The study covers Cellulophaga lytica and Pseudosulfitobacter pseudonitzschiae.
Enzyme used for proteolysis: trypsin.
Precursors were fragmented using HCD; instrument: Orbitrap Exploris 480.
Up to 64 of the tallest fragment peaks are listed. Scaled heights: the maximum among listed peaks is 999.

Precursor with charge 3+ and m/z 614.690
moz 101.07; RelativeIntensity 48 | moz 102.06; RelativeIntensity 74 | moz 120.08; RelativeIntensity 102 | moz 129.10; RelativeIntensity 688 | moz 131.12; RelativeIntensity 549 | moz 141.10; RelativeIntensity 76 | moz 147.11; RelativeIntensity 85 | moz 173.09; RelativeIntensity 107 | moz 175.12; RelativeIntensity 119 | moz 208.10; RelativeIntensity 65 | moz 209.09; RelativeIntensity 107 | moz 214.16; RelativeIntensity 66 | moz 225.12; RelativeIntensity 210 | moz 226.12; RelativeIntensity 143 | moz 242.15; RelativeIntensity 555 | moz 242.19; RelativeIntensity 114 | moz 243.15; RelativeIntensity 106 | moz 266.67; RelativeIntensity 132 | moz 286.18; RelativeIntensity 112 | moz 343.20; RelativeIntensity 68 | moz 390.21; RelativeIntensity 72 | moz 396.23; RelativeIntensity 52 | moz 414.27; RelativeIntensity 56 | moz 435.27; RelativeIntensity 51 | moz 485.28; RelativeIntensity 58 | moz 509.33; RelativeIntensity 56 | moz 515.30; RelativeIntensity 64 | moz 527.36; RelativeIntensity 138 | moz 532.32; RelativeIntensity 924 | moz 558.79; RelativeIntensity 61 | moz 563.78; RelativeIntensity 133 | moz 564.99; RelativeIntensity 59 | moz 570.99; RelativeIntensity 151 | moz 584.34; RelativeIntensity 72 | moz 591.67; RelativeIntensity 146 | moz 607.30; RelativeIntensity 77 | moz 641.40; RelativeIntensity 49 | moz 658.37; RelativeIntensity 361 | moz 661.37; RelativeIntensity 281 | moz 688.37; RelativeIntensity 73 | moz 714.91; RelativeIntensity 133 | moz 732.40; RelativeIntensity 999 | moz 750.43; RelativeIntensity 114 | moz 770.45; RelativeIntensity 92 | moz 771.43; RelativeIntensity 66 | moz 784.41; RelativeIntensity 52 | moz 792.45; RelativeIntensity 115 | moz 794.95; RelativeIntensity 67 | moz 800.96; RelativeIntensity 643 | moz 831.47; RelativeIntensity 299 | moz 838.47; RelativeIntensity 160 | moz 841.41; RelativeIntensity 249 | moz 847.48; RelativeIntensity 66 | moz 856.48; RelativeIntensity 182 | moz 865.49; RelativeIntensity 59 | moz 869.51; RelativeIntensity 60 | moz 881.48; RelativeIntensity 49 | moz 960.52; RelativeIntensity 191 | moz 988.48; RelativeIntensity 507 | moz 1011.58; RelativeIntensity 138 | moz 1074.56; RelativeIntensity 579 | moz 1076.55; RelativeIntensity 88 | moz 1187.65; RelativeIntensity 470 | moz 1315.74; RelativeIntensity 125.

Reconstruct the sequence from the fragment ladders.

The precursor has m/z 614.690 and charge 3+, which gives a neutral mass of 1841.048 Da.

y ladder, read from the C-terminal end, beginning with water plus a proton (19.018):
y1 175.12: +156.10 = R
y3 435.27: +260.15 = a gap that could be F + L/I
y4 532.32: +97.05 = P
y5 661.37: +129.05 = E
y6 732.40: +71.03 = A
y7 831.47: +99.07 = V
y8 960.52: +129.05 = E
y9 1074.56: +114.04 = N
y10 1187.65: +113.09 = L/I
y11 1315.74: +128.09 = K
From the last y ion up to MH+: 526.32 = a gap (residues unknown)

Beginning at a proton (1.007), read the b ions from the N-terminus:
b2 242.15: +241.14 = a gap that could be L/I + Q
b3 343.20: +101.05 = T
b ion 1011.58: +668.38 = a gap (residues unknown)

Joining the ladders at b 343.20 and y 1315.74: 184.12 = a gap that could be A + L/I

So far the sequence reads <gap 241.14>T<gap 184.12>KLNEVAEP<gap 260.15>R, with masses in place of the unread parts. I and L are not distinguished.

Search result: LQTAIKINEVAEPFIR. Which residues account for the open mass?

The gap of 241.14 is LQ, calculated 241.143.
The gap of 184.12 is AI, calculated 184.121.
The gap of 260.15 is FI, calculated 260.152.
The whole peptide comes to 1841.041 Da, against 1841.048 measured.

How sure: very high, 99%
Fragment ions: 101.07 (imm. Q) | 102.06 (imm. E) | 120.08 (imm. F) | 173.09 (TA internal) | 175.12 (y1) | 214.16 (a2) | 225.12 (b2-NH3) | 242.15 (b2) | 242.19 (IK internal) | 266.67 (y4(2+)) | 286.18 (TAI internal) | 343.20 (b3) | 396.23 (b4-H2O) | 414.27 (TAIK internal) | 435.27 (y3) | 485.28 (KINE internal) | 515.30 (y4-NH3) | 532.32 (y4) | 658.37 (y11(2+)) | 661.37 (y5) | 714.91 (y12(2+)) | 732.40 (y6) | 750.43 (y13(2+)) | 792.45 (y14-NH3(2+)) | 800.96 (y14(2+)) | 831.47 (y7) | 856.48 (y15-NH3(2+)) | 960.52 (y8) | 1011.58 (b9) | 1074.56 (y9) | 1187.65 (y10) | 1315.74 (y11)